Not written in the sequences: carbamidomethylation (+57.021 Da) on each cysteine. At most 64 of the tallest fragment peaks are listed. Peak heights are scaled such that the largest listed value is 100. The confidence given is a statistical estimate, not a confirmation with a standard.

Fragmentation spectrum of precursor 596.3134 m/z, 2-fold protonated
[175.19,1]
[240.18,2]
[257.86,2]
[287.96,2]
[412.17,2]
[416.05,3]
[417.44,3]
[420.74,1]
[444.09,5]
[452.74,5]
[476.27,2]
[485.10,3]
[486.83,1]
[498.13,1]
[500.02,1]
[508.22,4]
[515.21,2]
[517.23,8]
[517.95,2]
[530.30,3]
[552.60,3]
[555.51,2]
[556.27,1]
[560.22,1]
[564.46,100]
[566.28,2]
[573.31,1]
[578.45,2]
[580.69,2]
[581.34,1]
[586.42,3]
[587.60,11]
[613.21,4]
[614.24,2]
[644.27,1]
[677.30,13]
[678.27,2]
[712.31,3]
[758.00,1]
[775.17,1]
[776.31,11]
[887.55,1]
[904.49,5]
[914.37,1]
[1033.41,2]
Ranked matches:
#1 SAEQVM[Oxidation]INKR - 0.99
Mods: oxidation on M6
Molecular formula: C48H86N16O17S
Theoretical neutral mass: 1190.6078 Da
Error: +3.8 ppm
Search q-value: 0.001
Order not fixed by the main ion series: N8-R10
Peaks accounted for:
m/z 416.05: b4
m/z 417.44: y3
m/z 452.74: y7++
m/z 508.22: y8-H2O++
m/z 517.23: y8++
m/z 530.30: y4
m/z 552.60: y9++
m/z 677.30: y5
m/z 678.27: y5 iso1
m/z 776.31: y6
m/z 904.49: y7

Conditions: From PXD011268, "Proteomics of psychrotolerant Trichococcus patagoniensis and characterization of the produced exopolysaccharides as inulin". Source organism: Trichococcus patagoniensis. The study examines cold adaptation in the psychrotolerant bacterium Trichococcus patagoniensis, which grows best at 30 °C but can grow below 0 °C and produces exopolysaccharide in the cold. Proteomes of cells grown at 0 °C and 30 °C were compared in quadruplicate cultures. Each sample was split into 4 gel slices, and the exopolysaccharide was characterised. Recorded for this sample: strain: DSM 18806T; material: cells; treatment: growth at 0 °C; extract: French press lysate, in-gel tryptic digest; fraction: gel slice c. The protease here was trypsin. Mass spectrometer LTQ Orbitrap, fragmentation CID. Fragment masses are of low resolution, good to about 0.5 m/z.